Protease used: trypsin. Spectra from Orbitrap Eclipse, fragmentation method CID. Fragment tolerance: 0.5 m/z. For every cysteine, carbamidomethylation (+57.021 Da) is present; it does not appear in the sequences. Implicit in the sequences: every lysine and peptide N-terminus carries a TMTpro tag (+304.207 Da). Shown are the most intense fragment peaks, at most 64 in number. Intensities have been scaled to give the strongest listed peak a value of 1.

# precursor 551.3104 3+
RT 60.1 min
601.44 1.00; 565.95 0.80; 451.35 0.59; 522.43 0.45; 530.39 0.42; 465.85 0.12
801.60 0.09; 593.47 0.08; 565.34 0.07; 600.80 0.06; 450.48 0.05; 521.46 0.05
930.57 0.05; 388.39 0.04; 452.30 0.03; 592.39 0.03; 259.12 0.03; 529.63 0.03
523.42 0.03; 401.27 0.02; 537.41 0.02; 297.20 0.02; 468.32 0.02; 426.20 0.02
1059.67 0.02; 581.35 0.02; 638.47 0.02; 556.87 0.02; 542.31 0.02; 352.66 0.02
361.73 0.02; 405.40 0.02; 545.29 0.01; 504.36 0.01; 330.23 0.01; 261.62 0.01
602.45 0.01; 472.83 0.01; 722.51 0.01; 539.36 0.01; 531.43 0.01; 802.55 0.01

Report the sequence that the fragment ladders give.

The neutral mass is 1650.909 Da for the 3+ precursor at m/z 551.3104.

From the C-terminus, the y series, with water plus one proton (19.018) as its origin:
y1 451.35: +432.33 = K(+304.21)
y2 522.43: +71.08 = A
y3 593.47: +71.04 = A
y4 722.51: +129.04 = E
The gap from the last y ion to the whole peptide (MH+) is 929.41, which corresponds to a gap, left open

b series | from N-terminus | start H+ (1.007):
b1 468.32: +467.31 = Y with the terminal +304.21
b2 581.35: +113.03 = L/I
b3 638.47: +57.12 = G
b4 801.60: +163.13 = Y
b5 930.57: +128.97 = E
b6 1059.67: +129.10 = E
Delta (MH+ - H2O - last b): 574.24 = a gap, left open

Sequence matched: YIGYEEAAK (theoretical mass 1650.911 Da). These steps cannot tell L from I.

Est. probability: 99%
Peak identities: 451.35 y_1 | 522.43 y_2 | 593.47 y_3 | 297.20 y_3++ | 722.51 y_4 | 426.20 y_5++ | 468.32 b_1 | 581.35 b_2 | 638.47 b_3 | 801.60 b_4 | 401.27 b_4++ | 930.57 b_5 | 465.85 b_5++ | 1059.67 b_6 | 530.39 b_6++ | 565.95 b_7++ | 601.44 b_8++ | 521.46 b_6-H2O++ | 592.39 b_8-H2O++ | 452.30 y_1 isotope | 523.42 y_2 isotope | 802.55 b_4 isotope